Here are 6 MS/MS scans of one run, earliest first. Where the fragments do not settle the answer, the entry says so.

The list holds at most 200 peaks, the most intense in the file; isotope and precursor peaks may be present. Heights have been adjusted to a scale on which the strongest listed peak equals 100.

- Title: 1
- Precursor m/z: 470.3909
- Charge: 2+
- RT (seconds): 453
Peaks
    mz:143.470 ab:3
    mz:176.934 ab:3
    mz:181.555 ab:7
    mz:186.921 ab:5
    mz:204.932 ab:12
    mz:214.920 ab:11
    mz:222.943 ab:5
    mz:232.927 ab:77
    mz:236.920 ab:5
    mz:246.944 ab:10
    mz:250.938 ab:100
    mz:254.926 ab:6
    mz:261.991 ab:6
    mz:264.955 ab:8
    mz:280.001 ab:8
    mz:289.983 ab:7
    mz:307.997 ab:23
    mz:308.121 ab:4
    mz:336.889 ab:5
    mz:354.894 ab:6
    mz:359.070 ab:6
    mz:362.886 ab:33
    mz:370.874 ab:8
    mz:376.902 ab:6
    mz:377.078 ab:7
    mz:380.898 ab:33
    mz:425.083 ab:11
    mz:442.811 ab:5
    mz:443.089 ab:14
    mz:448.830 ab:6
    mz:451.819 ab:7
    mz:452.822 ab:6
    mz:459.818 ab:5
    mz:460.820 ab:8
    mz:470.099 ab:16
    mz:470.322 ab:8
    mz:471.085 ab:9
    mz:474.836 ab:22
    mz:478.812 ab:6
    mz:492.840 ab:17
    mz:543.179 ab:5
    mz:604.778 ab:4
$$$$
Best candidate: not identified
Precursor neutral mass: 938.767 Da

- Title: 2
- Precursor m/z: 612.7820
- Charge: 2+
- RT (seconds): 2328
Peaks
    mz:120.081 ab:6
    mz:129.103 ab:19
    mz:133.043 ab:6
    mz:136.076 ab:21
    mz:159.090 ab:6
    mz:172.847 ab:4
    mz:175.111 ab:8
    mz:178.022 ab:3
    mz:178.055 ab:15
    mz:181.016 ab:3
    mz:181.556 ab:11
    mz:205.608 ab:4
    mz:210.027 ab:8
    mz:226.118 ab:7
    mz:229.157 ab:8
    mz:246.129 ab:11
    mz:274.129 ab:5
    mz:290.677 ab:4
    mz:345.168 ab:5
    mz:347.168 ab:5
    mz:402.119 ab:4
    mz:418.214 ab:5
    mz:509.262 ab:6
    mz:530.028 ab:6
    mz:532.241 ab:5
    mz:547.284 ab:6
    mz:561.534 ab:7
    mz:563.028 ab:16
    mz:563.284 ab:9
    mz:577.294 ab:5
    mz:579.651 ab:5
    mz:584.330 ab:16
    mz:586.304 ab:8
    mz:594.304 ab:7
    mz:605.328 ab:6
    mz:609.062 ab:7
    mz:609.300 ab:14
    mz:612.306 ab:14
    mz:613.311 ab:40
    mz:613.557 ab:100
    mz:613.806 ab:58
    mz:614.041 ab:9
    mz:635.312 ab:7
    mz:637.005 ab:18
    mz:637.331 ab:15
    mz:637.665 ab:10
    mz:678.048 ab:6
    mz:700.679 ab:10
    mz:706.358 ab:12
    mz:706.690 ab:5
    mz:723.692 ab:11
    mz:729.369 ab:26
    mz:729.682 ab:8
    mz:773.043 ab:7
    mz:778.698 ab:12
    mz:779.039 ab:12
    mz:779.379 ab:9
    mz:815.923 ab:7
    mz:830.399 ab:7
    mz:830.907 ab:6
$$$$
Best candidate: unassigned
Precursor neutral mass: 1223.549 Da

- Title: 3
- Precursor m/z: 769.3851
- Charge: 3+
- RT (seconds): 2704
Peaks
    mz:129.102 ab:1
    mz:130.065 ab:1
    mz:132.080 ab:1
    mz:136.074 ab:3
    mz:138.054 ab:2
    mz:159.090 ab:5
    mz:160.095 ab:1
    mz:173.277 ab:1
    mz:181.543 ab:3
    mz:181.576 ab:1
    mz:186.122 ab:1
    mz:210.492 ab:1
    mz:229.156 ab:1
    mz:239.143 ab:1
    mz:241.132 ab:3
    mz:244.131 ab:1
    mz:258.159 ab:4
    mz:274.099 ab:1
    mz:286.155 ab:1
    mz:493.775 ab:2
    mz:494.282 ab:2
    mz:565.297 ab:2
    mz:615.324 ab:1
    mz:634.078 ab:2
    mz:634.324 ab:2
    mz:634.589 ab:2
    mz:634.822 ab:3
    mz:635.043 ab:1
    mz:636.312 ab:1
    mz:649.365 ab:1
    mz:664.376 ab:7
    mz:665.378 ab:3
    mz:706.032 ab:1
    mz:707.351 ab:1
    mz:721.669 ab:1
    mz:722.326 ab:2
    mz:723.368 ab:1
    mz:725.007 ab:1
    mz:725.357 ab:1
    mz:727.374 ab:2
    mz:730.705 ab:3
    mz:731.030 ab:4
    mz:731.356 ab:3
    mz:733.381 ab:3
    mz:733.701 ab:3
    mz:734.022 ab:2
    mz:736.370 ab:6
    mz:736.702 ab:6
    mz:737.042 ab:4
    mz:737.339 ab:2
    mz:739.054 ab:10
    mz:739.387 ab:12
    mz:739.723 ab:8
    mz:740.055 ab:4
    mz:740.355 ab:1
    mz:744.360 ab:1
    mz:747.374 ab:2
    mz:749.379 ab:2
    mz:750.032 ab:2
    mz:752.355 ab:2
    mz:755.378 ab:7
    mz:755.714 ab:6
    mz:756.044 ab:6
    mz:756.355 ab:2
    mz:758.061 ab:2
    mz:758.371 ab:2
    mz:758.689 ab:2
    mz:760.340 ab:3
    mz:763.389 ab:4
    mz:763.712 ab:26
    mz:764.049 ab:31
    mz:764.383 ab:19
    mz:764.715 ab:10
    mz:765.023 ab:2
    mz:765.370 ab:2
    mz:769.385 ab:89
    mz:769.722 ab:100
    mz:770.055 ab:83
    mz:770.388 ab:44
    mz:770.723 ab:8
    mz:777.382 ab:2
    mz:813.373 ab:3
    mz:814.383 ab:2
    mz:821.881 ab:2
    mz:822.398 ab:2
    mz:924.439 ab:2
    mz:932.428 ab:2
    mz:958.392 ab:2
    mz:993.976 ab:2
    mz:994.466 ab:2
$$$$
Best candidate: unassigned
Precursor neutral mass: 2305.133 Da

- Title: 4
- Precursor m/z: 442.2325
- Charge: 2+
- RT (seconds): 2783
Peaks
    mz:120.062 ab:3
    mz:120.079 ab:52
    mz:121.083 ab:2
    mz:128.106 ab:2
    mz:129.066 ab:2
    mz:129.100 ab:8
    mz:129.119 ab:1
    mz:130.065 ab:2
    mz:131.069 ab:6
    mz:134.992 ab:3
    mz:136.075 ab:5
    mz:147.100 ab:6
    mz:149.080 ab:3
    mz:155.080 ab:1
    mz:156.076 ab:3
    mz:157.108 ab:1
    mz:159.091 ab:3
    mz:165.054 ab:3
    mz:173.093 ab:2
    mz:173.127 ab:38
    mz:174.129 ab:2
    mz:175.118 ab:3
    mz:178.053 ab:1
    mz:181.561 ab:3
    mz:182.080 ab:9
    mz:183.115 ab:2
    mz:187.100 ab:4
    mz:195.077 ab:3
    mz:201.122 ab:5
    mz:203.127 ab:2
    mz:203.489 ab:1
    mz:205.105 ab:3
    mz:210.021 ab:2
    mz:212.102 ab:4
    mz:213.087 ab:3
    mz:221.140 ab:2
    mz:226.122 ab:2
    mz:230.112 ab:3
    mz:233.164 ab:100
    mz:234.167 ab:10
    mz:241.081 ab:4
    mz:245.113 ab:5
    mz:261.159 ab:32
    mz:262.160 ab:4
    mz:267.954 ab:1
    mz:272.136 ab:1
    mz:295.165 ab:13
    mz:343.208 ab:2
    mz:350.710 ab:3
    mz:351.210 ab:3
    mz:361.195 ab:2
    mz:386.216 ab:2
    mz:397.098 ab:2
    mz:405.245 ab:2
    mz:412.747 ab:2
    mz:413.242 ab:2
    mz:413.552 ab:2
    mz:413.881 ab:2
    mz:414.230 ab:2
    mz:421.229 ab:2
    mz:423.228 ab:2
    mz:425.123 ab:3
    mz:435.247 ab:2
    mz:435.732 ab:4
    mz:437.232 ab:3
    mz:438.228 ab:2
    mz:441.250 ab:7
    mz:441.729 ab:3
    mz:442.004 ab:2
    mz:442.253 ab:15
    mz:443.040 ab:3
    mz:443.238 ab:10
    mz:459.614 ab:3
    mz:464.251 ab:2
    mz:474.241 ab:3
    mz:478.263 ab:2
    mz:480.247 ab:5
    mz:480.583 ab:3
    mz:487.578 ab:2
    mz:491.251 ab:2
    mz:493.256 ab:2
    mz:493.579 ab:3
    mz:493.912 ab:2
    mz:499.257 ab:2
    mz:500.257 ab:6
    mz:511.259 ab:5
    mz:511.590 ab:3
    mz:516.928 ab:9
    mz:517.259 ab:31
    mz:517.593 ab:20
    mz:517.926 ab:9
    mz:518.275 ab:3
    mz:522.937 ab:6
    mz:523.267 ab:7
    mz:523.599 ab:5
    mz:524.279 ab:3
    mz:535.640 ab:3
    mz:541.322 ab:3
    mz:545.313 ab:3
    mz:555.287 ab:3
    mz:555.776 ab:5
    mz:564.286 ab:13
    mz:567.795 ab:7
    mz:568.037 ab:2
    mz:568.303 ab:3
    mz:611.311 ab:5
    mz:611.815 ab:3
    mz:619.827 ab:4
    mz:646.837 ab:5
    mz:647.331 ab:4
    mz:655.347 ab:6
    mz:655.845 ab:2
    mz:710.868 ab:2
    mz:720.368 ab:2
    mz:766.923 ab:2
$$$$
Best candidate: none found
Precursor neutral mass: 882.450 Da

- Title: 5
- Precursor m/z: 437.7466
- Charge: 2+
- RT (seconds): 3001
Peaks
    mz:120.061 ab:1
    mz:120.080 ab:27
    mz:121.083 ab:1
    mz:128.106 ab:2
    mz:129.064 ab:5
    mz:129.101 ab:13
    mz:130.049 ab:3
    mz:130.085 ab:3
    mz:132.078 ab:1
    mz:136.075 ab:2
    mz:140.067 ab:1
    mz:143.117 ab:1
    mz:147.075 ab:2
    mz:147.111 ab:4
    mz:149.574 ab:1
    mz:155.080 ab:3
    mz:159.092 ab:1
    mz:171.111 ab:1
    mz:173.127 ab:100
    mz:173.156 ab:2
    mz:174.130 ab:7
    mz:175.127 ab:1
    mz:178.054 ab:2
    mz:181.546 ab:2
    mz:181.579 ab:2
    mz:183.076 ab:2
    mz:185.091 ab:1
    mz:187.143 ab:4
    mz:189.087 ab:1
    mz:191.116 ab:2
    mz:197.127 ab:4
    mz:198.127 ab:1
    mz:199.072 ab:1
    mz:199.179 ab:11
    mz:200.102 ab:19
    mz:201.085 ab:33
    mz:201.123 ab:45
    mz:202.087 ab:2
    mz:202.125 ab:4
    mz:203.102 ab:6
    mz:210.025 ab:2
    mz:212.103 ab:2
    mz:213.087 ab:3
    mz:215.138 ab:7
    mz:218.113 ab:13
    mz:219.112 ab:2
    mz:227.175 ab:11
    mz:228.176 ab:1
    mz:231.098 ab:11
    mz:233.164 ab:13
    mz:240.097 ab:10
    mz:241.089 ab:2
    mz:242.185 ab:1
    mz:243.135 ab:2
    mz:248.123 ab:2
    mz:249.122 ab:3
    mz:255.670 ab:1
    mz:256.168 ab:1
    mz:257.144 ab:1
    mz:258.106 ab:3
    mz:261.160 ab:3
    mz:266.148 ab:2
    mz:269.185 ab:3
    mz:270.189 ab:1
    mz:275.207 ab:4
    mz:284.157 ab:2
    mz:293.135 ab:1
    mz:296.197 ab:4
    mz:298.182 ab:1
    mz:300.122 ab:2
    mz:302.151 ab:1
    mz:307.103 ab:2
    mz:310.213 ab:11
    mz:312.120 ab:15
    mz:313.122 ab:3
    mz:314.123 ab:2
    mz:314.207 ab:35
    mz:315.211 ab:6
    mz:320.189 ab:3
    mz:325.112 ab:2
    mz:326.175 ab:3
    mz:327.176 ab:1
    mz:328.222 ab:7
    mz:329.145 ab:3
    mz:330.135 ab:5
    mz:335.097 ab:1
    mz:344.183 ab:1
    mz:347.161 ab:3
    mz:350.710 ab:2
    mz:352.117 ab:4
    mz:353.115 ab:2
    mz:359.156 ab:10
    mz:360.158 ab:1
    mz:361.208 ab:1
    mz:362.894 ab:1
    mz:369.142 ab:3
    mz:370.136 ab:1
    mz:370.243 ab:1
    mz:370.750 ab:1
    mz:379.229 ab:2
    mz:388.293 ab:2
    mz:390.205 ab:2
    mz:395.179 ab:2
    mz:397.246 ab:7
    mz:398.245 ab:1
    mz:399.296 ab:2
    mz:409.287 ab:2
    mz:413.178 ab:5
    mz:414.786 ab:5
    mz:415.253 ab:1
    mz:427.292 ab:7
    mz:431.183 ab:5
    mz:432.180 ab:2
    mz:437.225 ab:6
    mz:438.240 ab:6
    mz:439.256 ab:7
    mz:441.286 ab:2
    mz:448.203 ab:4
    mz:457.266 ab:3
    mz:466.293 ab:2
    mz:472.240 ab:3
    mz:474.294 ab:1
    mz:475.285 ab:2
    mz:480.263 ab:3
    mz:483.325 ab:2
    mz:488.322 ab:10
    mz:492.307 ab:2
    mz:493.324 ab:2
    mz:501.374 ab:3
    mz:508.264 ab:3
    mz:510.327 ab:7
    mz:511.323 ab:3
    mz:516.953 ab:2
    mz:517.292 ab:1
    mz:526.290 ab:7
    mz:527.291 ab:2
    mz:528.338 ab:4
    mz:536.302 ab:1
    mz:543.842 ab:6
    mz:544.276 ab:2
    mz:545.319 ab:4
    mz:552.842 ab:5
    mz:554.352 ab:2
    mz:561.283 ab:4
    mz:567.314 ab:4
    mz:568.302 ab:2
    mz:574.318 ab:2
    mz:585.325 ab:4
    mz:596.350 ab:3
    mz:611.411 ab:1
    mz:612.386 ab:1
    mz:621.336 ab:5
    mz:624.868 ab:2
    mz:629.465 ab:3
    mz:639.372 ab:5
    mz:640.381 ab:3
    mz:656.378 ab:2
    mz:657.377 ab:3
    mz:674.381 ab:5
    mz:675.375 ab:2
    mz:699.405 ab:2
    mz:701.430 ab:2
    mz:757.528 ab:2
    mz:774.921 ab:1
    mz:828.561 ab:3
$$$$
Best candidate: SILLTEQA - 85%; something unlisted - 15%
Calculated mass: 873.4807 Da | Species: Homo sapiens | Precursor neutral mass: 873.479 Da
Assignments: 173.127 a(2); 201.123 b(2); 314.207 b(3); 201.085 y(2)-NH3; 200.102 y(2)-H2O; 218.113 y(2); 199.179 int. IL-CO; 310.213 int. LLT-H2O; 227.175 int. IL; 231.098 int. TE; 359.156 int. TEQ; 240.097 int. EQ-H2O; 174.130 a(2) isotope; 427.292 b(4); 215.138 int. LT; 510.327 b(5)-H2O; 328.222 int. LLT; 315.211 b(3) isotope; 203.102 int. TE-CO; 639.372 b(6)-H2O; 448.203 y(4); 197.127 int. LT-H2O; 296.197 b(3)-H2O; 202.125 b(2) isotope; 528.338 b(5); 561.283 y(5); 187.143 int. LT-CO; 472.240 int. LTEQ; 457.266 int. LLTE; 213.087 int. TE-H2O; 258.106 int. EQ; 657.377 b(6); 329.145 y(3)-H2O; 202.087 y(2)-NH3 isotope; 399.296 a(4); 344.183 int. LTE; 360.158 int. TEQ isotope; 228.176 int. IL isotope
Likely interfering peptide: FIENGSEFAQKLLKK (4+, m/z 438.75): 147.111 y(1); 261.160 b(2); 275.207 y(2); 388.293 y(3); 501.374 y(4); 757.528 y(6); 828.561 y(7)

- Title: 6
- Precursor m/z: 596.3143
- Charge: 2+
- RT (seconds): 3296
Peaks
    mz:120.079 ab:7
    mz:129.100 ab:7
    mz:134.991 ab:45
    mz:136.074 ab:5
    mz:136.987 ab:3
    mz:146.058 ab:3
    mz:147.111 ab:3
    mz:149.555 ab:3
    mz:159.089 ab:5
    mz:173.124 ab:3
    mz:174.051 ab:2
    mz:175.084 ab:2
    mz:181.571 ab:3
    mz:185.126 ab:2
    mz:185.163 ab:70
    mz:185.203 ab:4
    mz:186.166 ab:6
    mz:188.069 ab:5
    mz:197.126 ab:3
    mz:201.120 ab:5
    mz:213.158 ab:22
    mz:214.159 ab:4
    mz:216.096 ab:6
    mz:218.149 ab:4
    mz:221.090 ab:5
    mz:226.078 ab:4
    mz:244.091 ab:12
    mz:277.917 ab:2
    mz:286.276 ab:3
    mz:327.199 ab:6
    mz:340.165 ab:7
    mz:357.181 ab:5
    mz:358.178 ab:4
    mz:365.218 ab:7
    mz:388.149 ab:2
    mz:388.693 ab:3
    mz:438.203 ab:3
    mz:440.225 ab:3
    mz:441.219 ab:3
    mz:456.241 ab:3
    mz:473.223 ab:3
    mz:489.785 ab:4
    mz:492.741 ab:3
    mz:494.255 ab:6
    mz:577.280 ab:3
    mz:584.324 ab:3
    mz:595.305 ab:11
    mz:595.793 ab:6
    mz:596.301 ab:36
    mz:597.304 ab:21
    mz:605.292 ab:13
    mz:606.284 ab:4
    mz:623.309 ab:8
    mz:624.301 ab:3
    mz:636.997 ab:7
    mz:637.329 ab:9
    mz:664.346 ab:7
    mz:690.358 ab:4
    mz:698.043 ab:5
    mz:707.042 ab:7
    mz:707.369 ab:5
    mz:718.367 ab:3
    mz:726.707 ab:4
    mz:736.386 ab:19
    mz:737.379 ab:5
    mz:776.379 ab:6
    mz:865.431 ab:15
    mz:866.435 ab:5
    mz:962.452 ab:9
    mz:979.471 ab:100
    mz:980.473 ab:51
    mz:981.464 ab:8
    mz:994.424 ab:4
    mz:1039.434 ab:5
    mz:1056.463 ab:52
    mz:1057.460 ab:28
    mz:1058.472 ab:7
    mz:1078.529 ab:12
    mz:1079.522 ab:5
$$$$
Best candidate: LVNEYVELVN - 30%; something unlisted - 70%
Precursor neutral mass: 1190.614 Da
Assignments: 979.471 y(8); 185.163 a(2); 980.473 y(8) isotope; 213.158 b(2); 736.386 y(6); 865.431 y(7); 244.091 int. NE; 1078.529 y(9); 962.452 y(8)-NH3; 216.096 int. NE-CO; 186.166 a(2) isotope; 327.199 b(3); 136.074 Imm-Y; 866.435 y(7) isotope; 226.078 int. NE-H2O; 214.159 b(2) isotope; 718.367 b(6); 456.241 b(4)

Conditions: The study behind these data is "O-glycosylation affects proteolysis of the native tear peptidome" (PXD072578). Taxon: Homo sapiens. Digestion protocol: none (no protease). Setup: Orbitrap Eclipse, HCD.